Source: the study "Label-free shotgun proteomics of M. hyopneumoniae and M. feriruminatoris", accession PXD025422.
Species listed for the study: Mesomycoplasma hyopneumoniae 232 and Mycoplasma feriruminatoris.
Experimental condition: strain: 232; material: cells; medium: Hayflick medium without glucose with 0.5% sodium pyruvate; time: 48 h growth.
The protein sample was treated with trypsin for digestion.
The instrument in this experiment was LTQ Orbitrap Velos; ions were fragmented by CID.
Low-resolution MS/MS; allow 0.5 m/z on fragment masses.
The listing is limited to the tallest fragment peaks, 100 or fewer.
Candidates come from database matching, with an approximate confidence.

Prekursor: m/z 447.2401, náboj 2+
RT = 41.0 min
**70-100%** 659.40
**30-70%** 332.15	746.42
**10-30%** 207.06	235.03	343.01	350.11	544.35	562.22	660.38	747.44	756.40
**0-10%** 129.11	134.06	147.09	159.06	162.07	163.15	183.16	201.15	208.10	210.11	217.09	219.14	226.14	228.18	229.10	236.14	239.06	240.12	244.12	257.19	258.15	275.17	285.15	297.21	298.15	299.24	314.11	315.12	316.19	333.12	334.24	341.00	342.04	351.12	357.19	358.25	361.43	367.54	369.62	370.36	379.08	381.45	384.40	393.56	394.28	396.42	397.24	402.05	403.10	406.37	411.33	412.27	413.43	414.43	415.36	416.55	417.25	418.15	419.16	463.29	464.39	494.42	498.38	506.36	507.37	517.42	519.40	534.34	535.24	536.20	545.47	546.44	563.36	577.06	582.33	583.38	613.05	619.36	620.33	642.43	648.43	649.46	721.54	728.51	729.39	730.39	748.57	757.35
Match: FSDIVGQK
Match probability: 0.99
Could also be: none
PTMs: none
Precursor mass error: +0.2 ppm
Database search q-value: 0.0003
Precursor neutral mass: 892.466 Da
Order not shown by the fragments: none
Explained peaks:
y6: 659.40
y7: 746.42
y3: 332.15
b2: 235.03
y5: 544.35
b3: 350.11
a2: 207.06
y6 iso1: 660.38
b5: 562.22
b4: 463.29
y5 iso1: 545.47
y3-NH3: 315.12
y1: 147.09
y2-H2O: 257.19
b3 iso1: 351.12
y2: 275.17
b5 iso1: 563.36
b4 iso1: 464.39